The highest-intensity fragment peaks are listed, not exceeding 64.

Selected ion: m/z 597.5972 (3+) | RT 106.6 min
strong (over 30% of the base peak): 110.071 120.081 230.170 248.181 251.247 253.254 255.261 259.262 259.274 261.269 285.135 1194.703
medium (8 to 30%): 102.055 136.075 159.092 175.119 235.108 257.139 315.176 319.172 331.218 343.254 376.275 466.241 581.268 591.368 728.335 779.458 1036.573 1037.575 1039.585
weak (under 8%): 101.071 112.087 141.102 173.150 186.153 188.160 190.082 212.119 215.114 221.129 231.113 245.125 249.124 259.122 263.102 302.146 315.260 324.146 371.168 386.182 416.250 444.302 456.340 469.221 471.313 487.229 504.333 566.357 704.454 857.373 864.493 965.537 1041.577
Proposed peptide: HFTTFDGQEFDFSGR [almost certain]
PTMs: none | Formula: C81H107N21O26 | Monoisotopic mass: 1789.7696 Da | Residues the ladder does not order: H1-F2, F5-Q8, S13-G14
Interpreted peaks: 120.081 immonium F; 110.071 immonium H; 285.135 b2; 466.241 y4; 175.119 y1; 257.139 a2; 581.268 y5; 728.335 y6; 319.172 y3; 102.055 immonium E; 469.221 b4-H2O; 386.182 b3; 215.114 y2-NH3; 857.373 y7; 487.229 b4; 101.071 immonium Q; 302.146 y3-NH3; 112.087 immonium R-NH3

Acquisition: organism=Mytilus galloprovincialis. Conditions of this sample: material: oocytes; multiplexed conditions: seawater control, DMSO 1.5 M, ethylene glycol 1.5 M, each cryoprotectant with flash freezing or monitored slow freezing; fraction: 8. Digest: trypsin. Instrument of acquisition: LTQ Orbitrap Elite.